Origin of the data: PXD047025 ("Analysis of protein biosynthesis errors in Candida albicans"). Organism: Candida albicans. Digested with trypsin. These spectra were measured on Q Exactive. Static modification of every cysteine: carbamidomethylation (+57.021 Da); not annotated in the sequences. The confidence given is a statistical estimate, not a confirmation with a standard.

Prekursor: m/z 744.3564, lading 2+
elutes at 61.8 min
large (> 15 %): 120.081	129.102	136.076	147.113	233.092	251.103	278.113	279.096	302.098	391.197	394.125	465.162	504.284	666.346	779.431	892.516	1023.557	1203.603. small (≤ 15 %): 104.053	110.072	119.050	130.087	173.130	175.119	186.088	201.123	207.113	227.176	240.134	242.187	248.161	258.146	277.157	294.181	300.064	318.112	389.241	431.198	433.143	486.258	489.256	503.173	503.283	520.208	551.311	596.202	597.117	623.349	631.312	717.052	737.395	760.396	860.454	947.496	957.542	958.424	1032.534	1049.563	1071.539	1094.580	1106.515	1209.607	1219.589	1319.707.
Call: YDDAMIIYNIEK
Probability: 0.99
Error: -2.1 ppm | Bonds covered: 9 of 11 | Precursor neutral mass: 1486.698 Da | Residues whose order the peaks leave open: Y1-D2, I10-E11
Interpreted peaks: 104.053 immonium M, 129.102 y1-H2O+, 130.087 y1-NH3+, 136.076 immonium Y, 147.113 y1+, 227.176 int. II, 251.103 a2+, 258.146 y2-H2O+, 277.157 int. IY, 278.113 int. YN, 279.096 b2+, 302.098 int. DDA, 318.112 int. DAM, 389.241 y3+, 391.197 int. IYN, 394.125 b3+, 431.198 int. DAMI, 465.162 b4+, 486.258 y4-NH3+, 503.283 y4+, 504.284 int. IIYN, 596.202 b5+, 666.346 y5+, 779.431 y6+, 892.516 y7+, 1023.557 y8+, 1094.580 y9+, 1209.607 y10+